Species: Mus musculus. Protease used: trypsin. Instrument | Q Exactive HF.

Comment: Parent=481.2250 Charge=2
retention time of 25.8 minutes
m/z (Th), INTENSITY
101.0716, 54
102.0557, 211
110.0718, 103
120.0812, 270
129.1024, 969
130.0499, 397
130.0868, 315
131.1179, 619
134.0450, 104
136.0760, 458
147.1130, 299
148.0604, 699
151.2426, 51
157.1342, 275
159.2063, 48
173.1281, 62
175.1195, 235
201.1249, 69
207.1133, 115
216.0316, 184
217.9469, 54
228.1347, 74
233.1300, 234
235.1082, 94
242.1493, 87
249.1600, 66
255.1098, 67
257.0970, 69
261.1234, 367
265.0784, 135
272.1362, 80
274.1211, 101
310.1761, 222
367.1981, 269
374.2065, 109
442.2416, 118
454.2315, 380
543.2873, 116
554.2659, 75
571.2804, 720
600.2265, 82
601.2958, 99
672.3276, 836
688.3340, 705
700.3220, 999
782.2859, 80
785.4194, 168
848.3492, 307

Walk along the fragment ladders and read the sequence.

The precursor at m/z 481.2250 with charge 2+ has a neutral mass of 960.435 Da.

Beginning at water plus a proton (19.018), read the y ions from the C-terminus:
y1 147.1130: +128.0952 = K
y2 310.1761: +163.0631 = Y
y3 367.1981: +57.0220 = G
y4 454.2315: +87.0334 = S
y5 601.2958: +147.0643 = F
y6 688.3340: +87.0382 = S
y7 848.3492: +160.0152 = C(+57.02)
MH+ - last y ion: 113.09 = L/I

Peptide matched to the spectrum: LC(+57.02)SFSGYK, computed mass 960.438 Da. The ladders do not distinguish L from I.

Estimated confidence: secure
Matched peaks: 147.1130 y1 +K, 310.1761 y2 +Y, 367.1981 y3 +G, 454.2315 y4 +S, 601.2958 y5 +F, 688.3340 y6 +S, 848.3492 y7 +C(+57.02), 274.1211 b2 +LC(+57.02), 129.1024 y1-H2O, 130.0868 y1-NH3, 120.0812 F immonium, 136.0760 Y immonium